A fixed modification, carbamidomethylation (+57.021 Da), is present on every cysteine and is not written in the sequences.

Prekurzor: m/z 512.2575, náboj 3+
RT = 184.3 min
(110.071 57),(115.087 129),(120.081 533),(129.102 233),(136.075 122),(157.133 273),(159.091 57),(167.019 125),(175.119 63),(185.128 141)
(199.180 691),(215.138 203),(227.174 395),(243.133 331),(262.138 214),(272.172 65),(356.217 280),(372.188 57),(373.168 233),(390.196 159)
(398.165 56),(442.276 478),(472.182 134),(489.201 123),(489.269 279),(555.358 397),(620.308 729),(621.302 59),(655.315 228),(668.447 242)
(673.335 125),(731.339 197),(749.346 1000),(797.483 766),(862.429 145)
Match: QTGMALAIEMVQDK
Certainty: 90%
Close rivals: -
Modified residues: none | Formula: C64H111N17O22S2 | Matched intensity: 40% | Protein match: Adenosylmethionine-8-amino-7-oxononanoate aminotransferase (bioA, Q88D44) | Location: 373-386 | Observed mass: 1533.751 Da | Residues whose order the peaks leave open: Q1-A7, D13-K14
Identified fragments:
129.102,y1-H2O
262.138,y2
372.188,y3-H2O
373.168,y3-NH3
390.196,y3
472.182,b5-NH3
489.269,y4
620.308,y5
655.315,b7-H2O
673.335,b7
731.339,y6-H2O
749.346,y6
862.429,y7

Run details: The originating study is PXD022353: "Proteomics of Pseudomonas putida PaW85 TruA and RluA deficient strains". Biological source: Pseudomonas putida KT2440. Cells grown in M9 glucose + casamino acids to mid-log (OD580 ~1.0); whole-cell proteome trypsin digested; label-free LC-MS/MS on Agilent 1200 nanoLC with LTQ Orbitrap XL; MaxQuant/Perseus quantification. Sample details: strain: PaW85 (KT2440 isogenic); material: whole cells; genotype: wild type; medium: M9 glucose + casamino acids; time: mid-log phase. The protease here was trypsin. Recorded on LTQ Orbitrap XL.